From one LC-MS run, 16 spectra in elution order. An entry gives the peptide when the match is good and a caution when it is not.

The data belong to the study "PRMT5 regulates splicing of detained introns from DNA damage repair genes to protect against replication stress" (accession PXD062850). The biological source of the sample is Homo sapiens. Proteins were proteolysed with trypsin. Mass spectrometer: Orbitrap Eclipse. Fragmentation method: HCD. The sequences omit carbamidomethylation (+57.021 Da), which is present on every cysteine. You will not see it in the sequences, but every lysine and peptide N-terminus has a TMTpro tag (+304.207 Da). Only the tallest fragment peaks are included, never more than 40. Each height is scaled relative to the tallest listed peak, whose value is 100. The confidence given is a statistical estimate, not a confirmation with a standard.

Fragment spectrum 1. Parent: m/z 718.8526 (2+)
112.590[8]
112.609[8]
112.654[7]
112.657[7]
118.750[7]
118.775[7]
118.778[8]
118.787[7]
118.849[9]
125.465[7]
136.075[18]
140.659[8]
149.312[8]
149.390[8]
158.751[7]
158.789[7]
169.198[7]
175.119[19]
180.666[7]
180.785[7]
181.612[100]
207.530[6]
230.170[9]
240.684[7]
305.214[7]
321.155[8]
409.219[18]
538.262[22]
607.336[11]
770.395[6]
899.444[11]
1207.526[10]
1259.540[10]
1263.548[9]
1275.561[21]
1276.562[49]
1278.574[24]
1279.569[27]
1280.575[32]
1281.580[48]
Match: SSQYEEAYR [99%]
Modifications: only the fixed ones; Calculated mass: 1435.6904 Da; Error: +0.2 ppm; Backbone bonds with an ion: 5 of 8; Neutral mass: 1435.691 Da; Peptide ends: one end was not made by the enzyme; Order taken from the database: S1-Q3, A7-Y8
Interpreted peaks: [(136.075, "imm. Y"), (175.119, "y1"), (305.214, "tag ion"), (321.155, "y2-NH3"), (409.219, "y3"), (538.262, "y4"), (607.336, "b3"), (770.395, "b4"), (899.444, "b5")]

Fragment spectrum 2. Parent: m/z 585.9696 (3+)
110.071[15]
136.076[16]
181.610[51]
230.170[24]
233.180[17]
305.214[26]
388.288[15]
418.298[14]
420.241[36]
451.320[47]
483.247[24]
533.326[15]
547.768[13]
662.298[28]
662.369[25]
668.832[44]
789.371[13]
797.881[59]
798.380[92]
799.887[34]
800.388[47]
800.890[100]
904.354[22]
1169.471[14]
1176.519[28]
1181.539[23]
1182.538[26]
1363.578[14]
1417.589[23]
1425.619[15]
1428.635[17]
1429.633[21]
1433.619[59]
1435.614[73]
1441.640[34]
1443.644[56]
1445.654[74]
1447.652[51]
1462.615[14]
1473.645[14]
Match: DLEEAEEYK and a sodium ion in place of a proton (+21.982 Da), position not fixed by the fragments [90%]
Neutral mass: 1754.887 Da
Interpreted peaks: [(136.076, "imm. Y"), (305.214, "tag ion"), (420.241, "b1"), (451.320, "y1"), (483.247, "y5²⁺"), (533.326, "b2"), (547.768, "y6²⁺"), (662.369, "b3"), (668.832, "y8²⁺")]

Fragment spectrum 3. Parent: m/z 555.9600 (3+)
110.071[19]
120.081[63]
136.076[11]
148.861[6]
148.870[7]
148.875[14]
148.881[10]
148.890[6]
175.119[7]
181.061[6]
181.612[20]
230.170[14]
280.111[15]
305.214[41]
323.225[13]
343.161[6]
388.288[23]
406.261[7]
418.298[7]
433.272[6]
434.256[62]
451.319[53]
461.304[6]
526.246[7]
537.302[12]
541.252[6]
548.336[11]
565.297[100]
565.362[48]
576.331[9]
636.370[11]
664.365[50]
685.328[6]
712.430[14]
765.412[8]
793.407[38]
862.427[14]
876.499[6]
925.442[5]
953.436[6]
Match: EMVECFNK at M+1 [99%]
Modifications: only the fixed ones; Calculated mass: 1663.8559 Da; Backbone bonds with an ion: 7 of 7; Neutral mass: 1664.858 Da (M+1 peak); Order taken from the database: none
Interpreted peaks: [(120.081, "imm. F"), (305.214, "tag ion"), (406.261, "a1"), (434.256, "b1"), (451.319, "y1"), (537.302, "a2"), (548.336, "y2-NH3"), (565.297, "b2"), (565.362, "y2"), (636.370, "a3"), (664.365, "b3"), (712.430, "y3"), (765.412, "a4"), (793.407, "b4"), (925.442, "a5"), (953.436, "b5")]

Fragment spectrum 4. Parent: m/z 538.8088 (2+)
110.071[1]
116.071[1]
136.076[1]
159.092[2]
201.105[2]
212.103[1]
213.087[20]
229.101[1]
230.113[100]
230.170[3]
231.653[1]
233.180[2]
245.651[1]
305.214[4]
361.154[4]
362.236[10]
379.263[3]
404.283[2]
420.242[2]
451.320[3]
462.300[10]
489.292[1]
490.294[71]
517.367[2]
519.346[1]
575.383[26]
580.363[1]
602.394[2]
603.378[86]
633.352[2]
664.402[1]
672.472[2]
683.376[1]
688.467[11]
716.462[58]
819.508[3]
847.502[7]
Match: GQILMPN [95%]
Modifications: only the fixed ones; Calculated mass: 1075.6021 Da; Error: +0.9 ppm; Backbone bonds with an ion: 5 of 6; Neutral mass: 1075.603 Da; Peptide ends: one end was not made by the enzyme; Order taken from the database: P6-N7
Interpreted peaks: [(201.105, "internal-MP-CO"), (212.103, "y2-H2O"), (213.087, "y2-NH3"), (229.101, "internal-MP"), (230.113, "y2"), (305.214, "tag ion"), (361.154, "y3"), (362.236, "b1"), (462.300, "a2"), (490.294, "b2"), (575.383, "a3"), (603.378, "b3"), (688.467, "a4"), (716.462, "b4"), (819.508, "a5"), (847.502, "b5")]

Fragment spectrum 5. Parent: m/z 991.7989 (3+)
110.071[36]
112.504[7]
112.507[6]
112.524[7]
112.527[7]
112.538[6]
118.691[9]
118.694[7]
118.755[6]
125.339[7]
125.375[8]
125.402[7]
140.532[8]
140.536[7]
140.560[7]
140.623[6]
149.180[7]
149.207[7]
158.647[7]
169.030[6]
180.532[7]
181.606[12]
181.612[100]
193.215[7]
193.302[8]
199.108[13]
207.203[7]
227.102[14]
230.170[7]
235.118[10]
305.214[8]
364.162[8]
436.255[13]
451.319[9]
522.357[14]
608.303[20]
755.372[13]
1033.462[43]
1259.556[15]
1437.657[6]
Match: MGDFYDPEHPTPEEEENEAK at M+1 [90%]
Modifications: only the fixed ones; Calculated mass: 2971.3679 Da; Backbone bonds with an ion: 7 of 19; Neutral mass: 2972.375 Da (M+1 peak); Order taken from the database: G2-D3, Y5-D6, P7-E8, H9-E18
Interpreted peaks: [(110.071, "imm. H"), (305.214, "tag ion"), (364.162, "internal-PEH"), (436.255, "b1"), (451.319, "y1"), (522.357, "y2"), (608.303, "b3"), (755.372, "b4"), (1033.462, "b6"), (1259.556, "b8")]

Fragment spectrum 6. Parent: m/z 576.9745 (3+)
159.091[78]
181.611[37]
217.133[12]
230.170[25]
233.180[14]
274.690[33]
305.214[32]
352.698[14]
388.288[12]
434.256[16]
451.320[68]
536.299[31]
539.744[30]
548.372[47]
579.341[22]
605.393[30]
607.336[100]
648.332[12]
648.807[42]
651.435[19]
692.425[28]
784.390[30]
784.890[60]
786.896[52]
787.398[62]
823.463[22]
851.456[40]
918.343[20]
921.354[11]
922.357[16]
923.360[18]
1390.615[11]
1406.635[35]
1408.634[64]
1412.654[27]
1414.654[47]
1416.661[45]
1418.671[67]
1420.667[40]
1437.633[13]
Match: no confident match
Neutral mass: 1727.902 Da

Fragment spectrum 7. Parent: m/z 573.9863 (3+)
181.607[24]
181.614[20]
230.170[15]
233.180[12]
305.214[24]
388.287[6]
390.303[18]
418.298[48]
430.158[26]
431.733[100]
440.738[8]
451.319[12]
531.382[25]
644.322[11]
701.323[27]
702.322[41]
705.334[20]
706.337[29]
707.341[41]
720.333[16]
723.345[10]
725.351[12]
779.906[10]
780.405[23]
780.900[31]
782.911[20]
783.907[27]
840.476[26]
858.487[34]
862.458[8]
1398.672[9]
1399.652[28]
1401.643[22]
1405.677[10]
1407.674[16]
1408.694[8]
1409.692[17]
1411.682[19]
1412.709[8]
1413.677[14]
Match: LLPDDPYEK with a sodium ion in place of a proton (+21.982 Da) (unlocalised) [90%]
Neutral mass: 1718.937 Da
Interpreted peaks: [(305.214, "tag ion"), (390.303, "a1"), (418.298, "b1"), (431.733, "y4²⁺"), (451.319, "y1"), (531.382, "b2"), (840.476, "b5-H2O"), (858.487, "b5"), (862.458, "y4")]

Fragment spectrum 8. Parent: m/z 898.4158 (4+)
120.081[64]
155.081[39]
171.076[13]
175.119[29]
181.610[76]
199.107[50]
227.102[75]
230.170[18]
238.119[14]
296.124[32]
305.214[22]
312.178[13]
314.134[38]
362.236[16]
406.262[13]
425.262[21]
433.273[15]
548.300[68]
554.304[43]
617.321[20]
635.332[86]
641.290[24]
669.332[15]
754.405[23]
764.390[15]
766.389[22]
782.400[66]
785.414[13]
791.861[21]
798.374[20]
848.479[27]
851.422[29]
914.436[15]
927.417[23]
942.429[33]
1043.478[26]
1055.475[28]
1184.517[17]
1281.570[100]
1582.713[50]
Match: GADSFCTPEPESLGPGTPGFPEQEEDELHR at M+1 [99%]
Modifications: only the fixed ones; Calculated mass: 3588.6276 Da; Backbone bonds with an ion: 19 of 29; Neutral mass: 3589.634 Da (M+1 peak); Order taken from the database: P8-S12, L13-T17, P18-F20
Interpreted peaks: [(120.081, "imm. F"), (155.081, "internal-GP"), (175.119, "y1"), (199.107, "internal-TP"), (227.102, "internal-PE"), (296.124, "internal-PES-H2O"), (305.214, "tag ion"), (312.178, "y2"), (314.134, "internal-PES"), (362.236, "b1"), (425.262, "y3"), (433.273, "b2"), (548.300, "b3"), (554.304, "y4"), (617.321, "b4-H2O"), (635.332, "b4"), (641.290, "y10²⁺"), (669.332, "y5"), (754.405, "a5"), (764.390, "b5-H2O"), (782.400, "b5"), (791.861, "y13²⁺"), (798.374, "y6"), (914.436, "a6"), (927.417, "y7"), (942.429, "b6"), (1043.478, "b7"), (1055.475, "y8"), (1184.517, "y9"), (1281.570, "y10"), (1582.713, "b12")]

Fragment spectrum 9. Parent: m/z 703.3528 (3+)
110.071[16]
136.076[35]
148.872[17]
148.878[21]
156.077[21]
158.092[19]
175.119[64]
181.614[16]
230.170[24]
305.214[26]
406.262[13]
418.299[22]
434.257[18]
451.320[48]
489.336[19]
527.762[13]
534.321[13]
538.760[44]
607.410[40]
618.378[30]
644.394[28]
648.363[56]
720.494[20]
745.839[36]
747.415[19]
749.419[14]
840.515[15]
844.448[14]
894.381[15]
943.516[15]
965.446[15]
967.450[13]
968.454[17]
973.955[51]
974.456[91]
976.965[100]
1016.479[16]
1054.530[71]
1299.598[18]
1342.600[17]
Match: LAEMPADSGYPAYLGAR plus a sodium ion in place of a proton (+21.982 Da), site not determined [40%]
Neutral mass: 2107.037 Da
Interpreted peaks: [(136.076, "imm. Y"), (158.092, "y1-NH3"), (175.119, "y1"), (305.214, "tag ion"), (418.299, "b1"), (489.336, "b2"), (618.378, "b3"), (745.839, "y14²⁺"), (747.415, "y7"), (749.419, "b4"), (1054.530, "precursor²⁺"), (1342.600, "y13-NH3")]

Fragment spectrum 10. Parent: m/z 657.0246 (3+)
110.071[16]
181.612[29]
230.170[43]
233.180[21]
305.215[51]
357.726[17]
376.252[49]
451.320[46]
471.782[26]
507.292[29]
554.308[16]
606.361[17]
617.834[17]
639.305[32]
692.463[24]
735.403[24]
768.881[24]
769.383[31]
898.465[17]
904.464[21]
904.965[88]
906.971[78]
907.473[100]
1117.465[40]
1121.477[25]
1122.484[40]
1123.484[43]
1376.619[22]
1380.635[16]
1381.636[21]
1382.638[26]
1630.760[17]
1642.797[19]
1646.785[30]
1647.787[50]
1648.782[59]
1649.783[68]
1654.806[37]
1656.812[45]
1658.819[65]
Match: AMVEYEIDLQK and a sodium ion in place of a proton (+21.982 Da), position not fixed by the fragments [90%]
Neutral mass: 1968.052 Da
Interpreted peaks: [(305.215, "tag ion"), (376.252, "b1"), (451.320, "y1"), (471.782, "y5²⁺"), (507.292, "b2"), (606.361, "b3"), (617.834, "y7²⁺"), (692.463, "y3"), (735.403, "b4"), (898.465, "b5")]

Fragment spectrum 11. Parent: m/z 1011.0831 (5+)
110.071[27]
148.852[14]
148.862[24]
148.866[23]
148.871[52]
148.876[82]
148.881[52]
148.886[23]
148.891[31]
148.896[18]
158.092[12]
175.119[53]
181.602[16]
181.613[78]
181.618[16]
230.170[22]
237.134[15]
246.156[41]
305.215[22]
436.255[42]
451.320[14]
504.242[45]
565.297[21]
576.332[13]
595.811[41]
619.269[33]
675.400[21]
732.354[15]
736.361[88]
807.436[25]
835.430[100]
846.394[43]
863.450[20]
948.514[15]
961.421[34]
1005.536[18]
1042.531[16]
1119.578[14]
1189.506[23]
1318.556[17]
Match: MENGVLGNALEGVHVEEEEGEKTEDESLVENNDNIDEEAR at M+1 [90%]
Modifications: only the fixed ones; Calculated mass: 5049.3766 Da; Backbone bonds with an ion: 17 of 39; Neutral mass: 5050.379 Da (M+1 peak); Order taken from the database: N3-G4, A9-H14, V15-V29
Interpreted peaks: [(110.071, "imm. H"), (158.092, "y1-NH3"), (175.119, "y1"), (237.134, "internal-VH"), (246.156, "y2"), (305.215, "tag ion"), (436.255, "b1"), (504.242, "y4"), (565.297, "b2"), (619.269, "y5"), (732.354, "y6"), (736.361, "b4"), (807.436, "a5"), (835.430, "b5"), (846.394, "y7"), (863.450, "b14²⁺"), (948.514, "b6"), (961.421, "y8"), (1005.536, "b7"), (1119.578, "b8"), (1189.506, "y10"), (1318.556, "y11")]

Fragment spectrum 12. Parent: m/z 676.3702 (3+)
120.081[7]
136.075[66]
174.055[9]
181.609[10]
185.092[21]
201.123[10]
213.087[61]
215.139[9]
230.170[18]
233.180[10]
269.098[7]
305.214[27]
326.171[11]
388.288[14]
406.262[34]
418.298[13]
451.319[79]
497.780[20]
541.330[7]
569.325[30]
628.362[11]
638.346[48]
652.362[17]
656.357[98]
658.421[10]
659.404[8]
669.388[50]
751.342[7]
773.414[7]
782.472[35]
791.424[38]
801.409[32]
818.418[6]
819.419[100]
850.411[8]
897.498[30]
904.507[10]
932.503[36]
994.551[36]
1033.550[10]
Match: TYSYLTPDLW[+31.9898]K [90%]
Modifications: dioxidation on W10; Calculated mass: 2026.0908 Da; Error: -1.0 ppm; Backbone bonds with an ion: 10 of 10; Neutral mass: 2026.089 Da; Order taken from the database: none
Interpreted peaks: [(136.075, "imm. Y"), (185.092, "internal-PD-CO"), (213.087, "internal-PD"), (215.139, "internal-LT"), (305.214, "tag ion"), (326.171, "internal-PDL"), (406.262, "b1"), (451.319, "y1"), (497.780, "y5²⁺"), (541.330, "a2"), (569.325, "b2"), (628.362, "a3"), (638.346, "b3-H2O"), (652.362, "y2-NH3"), (656.357, "b3"), (669.388, "y2"), (782.472, "y3"), (791.424, "a4"), (801.409, "b4-H2O"), (819.419, "b4"), (897.498, "y4"), (904.507, "a5"), (932.503, "b5"), (994.551, "y5"), (1033.550, "b6")]

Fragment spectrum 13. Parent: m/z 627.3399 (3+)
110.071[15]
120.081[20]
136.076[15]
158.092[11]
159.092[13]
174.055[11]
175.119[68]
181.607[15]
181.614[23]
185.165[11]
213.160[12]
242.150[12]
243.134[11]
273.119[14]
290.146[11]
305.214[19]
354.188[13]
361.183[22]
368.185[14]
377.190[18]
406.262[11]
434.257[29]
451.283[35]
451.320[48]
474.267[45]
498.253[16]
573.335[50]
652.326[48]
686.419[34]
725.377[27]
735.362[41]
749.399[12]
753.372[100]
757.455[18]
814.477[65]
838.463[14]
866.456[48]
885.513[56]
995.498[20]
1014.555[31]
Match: EW[+31.9898]TLEAGALVLADR [90%]
Modifications: dioxidation on W2; Calculated mass: 1879.0012 Da; Error: -1.8 ppm; Backbone bonds with an ion: 13 of 13; Neutral mass: 1878.998 Da; Order taken from the database: none
Interpreted peaks: [(158.092, "y1-NH3"), (159.092, "imm. W"), (175.119, "y1"), (185.165, "internal-LV-CO"), (213.160, "internal-LV"), (242.150, "internal-GAL"), (243.134, "internal-LE"), (273.119, "y2-NH3"), (290.146, "y2"), (305.214, "tag ion"), (361.183, "y3"), (406.262, "a1"), (434.257, "b1"), (474.267, "y4"), (573.335, "y5"), (652.326, "b2"), (686.419, "y6"), (725.377, "a3"), (735.362, "b3-H2O"), (753.372, "b3"), (757.455, "y7"), (814.477, "y8"), (838.463, "a4"), (866.456, "b4"), (885.513, "y9"), (995.498, "b5"), (1014.555, "y10")]

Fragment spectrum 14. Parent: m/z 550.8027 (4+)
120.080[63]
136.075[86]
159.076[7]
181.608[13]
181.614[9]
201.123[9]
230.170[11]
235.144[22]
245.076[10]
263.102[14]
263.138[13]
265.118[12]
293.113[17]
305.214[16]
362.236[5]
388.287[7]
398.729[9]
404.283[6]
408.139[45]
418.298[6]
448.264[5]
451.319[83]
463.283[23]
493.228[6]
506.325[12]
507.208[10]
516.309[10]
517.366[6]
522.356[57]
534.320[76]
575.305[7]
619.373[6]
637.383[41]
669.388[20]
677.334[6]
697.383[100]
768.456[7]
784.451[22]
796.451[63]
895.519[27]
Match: GTAYVVYEDIFDAK at M+1 [99%]
Modifications: only the fixed ones; Calculated mass: 2198.1756 Da; Backbone bonds with an ion: 10 of 13; Neutral mass: 2199.182 Da (M+1 peak); Order taken from the database: Y7-I10
Interpreted peaks: [(120.080, "imm. F"), (136.075, "imm. Y"), (235.144, "internal-YV-CO"), (245.076, "internal-ED"), (263.102, "internal-FD"), (263.138, "internal-YV"), (265.118, "internal-YE-CO"), (293.113, "internal-YE"), (305.214, "tag ion"), (362.236, "b1"), (408.139, "internal-YED"), (451.319, "y1"), (463.283, "b2"), (506.325, "a3"), (507.208, "internal-VYED"), (516.309, "b3-H2O"), (522.356, "y2"), (534.320, "b3"), (619.373, "y3-H2O"), (637.383, "y3"), (669.388, "a4"), (697.383, "b4"), (768.456, "a5"), (784.451, "y4"), (796.451, "b5"), (895.519, "b6")]

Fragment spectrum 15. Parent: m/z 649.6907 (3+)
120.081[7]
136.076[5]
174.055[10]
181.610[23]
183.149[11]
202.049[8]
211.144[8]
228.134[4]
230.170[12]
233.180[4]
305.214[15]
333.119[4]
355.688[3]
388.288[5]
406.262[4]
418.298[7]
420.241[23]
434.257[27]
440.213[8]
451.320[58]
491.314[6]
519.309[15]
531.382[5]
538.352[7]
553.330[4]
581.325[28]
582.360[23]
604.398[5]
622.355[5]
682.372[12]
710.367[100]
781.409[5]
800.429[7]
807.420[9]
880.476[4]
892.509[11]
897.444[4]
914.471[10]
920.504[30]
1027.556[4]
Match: EFEPLLNW[+31.9898]MK [90%]
Modifications: dioxidation on W8; Calculated mass: 1946.0469 Da; Error: +1.7 ppm; Backbone bonds with an ion: 9 of 9; Neutral mass: 1946.050 Da; Order taken from the database: none
Interpreted peaks: [(120.081, "imm. F"), (183.149, "internal-PL-CO"), (211.144, "internal-PL"), (228.134, "internal-LN"), (305.214, "tag ion"), (333.119, "internal-NW[+31.9898]"), (406.262, "a1"), (434.257, "b1"), (451.320, "y1"), (553.330, "a2"), (581.325, "b2"), (582.360, "y2"), (682.372, "a3"), (710.367, "b3"), (800.429, "y3"), (807.420, "b4"), (892.509, "a5"), (897.444, "y4-NH3"), (914.471, "y4"), (920.504, "b5"), (1027.556, "y5")]

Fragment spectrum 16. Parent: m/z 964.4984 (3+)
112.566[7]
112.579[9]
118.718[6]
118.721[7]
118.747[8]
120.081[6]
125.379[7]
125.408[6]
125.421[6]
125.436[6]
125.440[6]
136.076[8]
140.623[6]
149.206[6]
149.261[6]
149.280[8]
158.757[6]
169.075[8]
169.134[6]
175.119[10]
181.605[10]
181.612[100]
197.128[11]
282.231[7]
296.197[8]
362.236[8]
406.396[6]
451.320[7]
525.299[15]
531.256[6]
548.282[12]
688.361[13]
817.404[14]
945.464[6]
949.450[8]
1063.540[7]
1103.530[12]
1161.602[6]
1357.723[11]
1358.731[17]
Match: GYYEQTGVGPLPVVLFNGM[+15.9949]PFER at M+1 [90%]
Modifications: oxidation on M19; Calculated mass: 2889.4696 Da; Backbone bonds with an ion: 8 of 22; Neutral mass: 2890.473 Da (M+1 peak); Order taken from the database: T6-G7, V8-M19, P20-E22
Interpreted peaks: [(120.081, "imm. F"), (136.076, "imm. Y"), (175.119, "y1"), (296.197, "internal-PVV"), (362.236, "b1"), (525.299, "b2"), (531.256, "y4-NH3"), (548.282, "y4"), (688.361, "b3"), (817.404, "b4"), (945.464, "b5"), (949.450, "y8-CH4SO"), (1103.530, "b7"), (1161.602, "y10-CH4SO"), (1357.723, "y12-CH4SO"), (1358.731, "y12-CH4SO M+1")]